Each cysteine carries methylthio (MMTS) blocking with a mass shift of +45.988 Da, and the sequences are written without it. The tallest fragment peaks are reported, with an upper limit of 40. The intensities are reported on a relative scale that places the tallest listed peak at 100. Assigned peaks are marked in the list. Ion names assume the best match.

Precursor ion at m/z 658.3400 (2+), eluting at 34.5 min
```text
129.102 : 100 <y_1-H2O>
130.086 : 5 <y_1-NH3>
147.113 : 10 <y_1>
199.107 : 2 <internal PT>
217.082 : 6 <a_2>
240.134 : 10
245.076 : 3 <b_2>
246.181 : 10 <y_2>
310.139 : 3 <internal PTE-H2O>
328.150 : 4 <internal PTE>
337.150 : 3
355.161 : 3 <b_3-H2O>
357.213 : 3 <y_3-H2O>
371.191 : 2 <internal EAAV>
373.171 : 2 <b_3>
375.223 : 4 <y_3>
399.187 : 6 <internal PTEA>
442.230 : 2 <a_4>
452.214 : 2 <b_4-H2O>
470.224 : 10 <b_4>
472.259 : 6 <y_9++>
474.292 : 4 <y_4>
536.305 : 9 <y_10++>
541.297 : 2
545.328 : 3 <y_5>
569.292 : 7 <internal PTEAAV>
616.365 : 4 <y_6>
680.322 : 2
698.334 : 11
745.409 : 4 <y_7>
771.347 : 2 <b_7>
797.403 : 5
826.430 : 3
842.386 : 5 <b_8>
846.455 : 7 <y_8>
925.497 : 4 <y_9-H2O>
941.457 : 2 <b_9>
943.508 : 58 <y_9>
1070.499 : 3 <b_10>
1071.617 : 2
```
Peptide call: DEKPTEAAVEVK [99%]
PTMs: none | Elemental formula: C56H94N14O22 | Theoretical neutral mass: 1314.6667 Da | Matched intensity: 89% | Backbone bonds with an ion: 10 of 11 | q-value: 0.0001 | Measured neutral mass: 1314.665 Da

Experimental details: Source organism: Marchantia polymorpha. The protein sample was treated with trypsin for digestion. Fragmentation was carried out by HCD, with Orbitrap Exploris 480 as the instrument.